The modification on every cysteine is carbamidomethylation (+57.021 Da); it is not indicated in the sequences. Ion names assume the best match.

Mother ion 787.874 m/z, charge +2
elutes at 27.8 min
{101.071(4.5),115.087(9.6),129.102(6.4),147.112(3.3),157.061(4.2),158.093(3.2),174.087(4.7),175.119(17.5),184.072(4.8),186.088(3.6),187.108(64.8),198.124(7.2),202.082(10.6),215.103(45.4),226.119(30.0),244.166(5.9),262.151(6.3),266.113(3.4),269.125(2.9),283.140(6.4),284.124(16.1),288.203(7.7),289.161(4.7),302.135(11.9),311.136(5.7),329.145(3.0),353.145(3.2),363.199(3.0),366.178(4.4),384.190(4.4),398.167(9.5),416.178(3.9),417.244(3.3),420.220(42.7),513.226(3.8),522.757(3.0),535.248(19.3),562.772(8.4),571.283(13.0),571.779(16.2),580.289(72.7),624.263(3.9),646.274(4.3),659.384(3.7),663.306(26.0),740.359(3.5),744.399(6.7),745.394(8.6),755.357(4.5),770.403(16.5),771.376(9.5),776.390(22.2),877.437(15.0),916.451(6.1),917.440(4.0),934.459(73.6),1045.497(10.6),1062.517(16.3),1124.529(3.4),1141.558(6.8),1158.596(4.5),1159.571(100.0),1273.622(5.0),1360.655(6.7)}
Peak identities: y1 175.12, y2 262.15, y3 363.20, y4 420.22, y5 535.25, y6 663.31, y7 776.39, y8 877.44, y9 934.46, y10 1062.52, y11 1159.57, y11++ 580.29, y12 1273.62, y13 1360.66, b2 215.10, b3 302.14, b4 416.18, b5 513.23, y1-NH3 158.09, y6-NH3 646.27, y9-H2O 916.45, y9-NH3 917.44, y10-NH3 1045.50, y10-H2O++ 522.76, y11-H2O 1141.56, y11-H2O++ 571.28, y11-NH3++ 571.78, b3-H2O 284.12, b4-H2O 398.17, b6-NH3 624.26, a2 187.11, int SN-CO 174.09, int SN-H2O 184.07, int QG 186.09, int PQ-CO 198.12, int SN 202.08, int PQ 226.12, int PQG 283.14, int PQGT 384.19, immonium Q 101.07
Candidates:
1. DVSNPQGTLQDGTSR (very high, 99%)
Modifications: none
Elemental formula: C62H103N21O27
Matched intensity: 84%
Cleavages seen: 13 of 14
Protein match: Alcohol dehydrogenase 1A (ADH1A, P07327)
Residues: 116-130
Organism: Homo sapiens
Order not fixed by the main ion series: D1-V2

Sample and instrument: Biological source: Homo sapiens. Recorded for this sample: material: liver tissue; method: LC-MS/MS, Q Exactive HF. The spectra were recorded with HCD fragmentation.